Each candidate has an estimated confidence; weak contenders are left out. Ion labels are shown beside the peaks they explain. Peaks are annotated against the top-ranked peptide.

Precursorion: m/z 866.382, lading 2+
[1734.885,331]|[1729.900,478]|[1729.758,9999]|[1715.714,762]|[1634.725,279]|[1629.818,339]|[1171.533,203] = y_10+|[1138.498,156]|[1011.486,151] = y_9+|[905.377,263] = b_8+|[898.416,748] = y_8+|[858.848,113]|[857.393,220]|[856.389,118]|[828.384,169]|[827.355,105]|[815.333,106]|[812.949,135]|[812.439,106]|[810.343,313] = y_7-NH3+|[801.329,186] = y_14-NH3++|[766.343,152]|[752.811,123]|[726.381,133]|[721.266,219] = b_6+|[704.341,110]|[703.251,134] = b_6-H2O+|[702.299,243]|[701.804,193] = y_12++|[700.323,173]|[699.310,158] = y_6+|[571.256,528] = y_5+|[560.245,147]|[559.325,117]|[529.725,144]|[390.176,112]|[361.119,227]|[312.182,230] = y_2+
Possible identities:
1) ISEAC(+57.02)C(+57.02)LAQQSGDHR: very strong
Chemical formula: C67H110N24O26S2
Theoretical neutral mass: 1730.7465 Da
Matched intensity: 18%
Bonds covered: 8 of 14
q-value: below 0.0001
Protein: Nuclear pore complex protein Nup98-Nup96 (Nup98, A0A1B0GSX7)
Residues: 1342-1356
Taxon: Mus musculus
Order not shown by the fragments: I1-E3, A4-C5, S11-D13, H14-R15

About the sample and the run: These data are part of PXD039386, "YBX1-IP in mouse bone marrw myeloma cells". Source species: Mus musculus. Cell lysis, YBX1 immunoprecipitation, SDS-PAGE, in-gel reduction (DTT), alkylation (iodoacetamide) and trypsin digestion, peptide extraction with acetonitrile/formic acid; LC-MS/MS on Q Exactive HF. The sample: material: bone marrow myeloma cells; treatment: immunoprecipitation with anti-YBX1 antibody; extract: YBX1 immunoprecipitate, in-gel trypsin digest. Digestion was done with trypsin. For these measurements the instrument was Q Exactive HF and fragmentation was done by CID.